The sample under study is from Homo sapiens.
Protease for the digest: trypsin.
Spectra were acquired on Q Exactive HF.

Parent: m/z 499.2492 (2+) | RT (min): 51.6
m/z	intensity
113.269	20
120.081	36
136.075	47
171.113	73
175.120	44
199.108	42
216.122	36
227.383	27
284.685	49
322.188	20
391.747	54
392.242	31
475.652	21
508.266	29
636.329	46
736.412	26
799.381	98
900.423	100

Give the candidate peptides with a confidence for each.
PTYQWFR
Est. probability: 99%

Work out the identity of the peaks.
[(900.423, "y6"), (799.381, "y5"), (171.113, "a2"), (136.075, "Imm-Y"), (636.329, "y4"), (175.120, "y1"), (199.108, "b2"), (120.081, "Imm-F"), (508.266, "y3"), (322.188, "y2")]

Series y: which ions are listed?
y1, y2, y3, y4, y5 and y6.

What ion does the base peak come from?
m/z 900.423: y6, the last 6 residues (TYQWFR), charge 1+.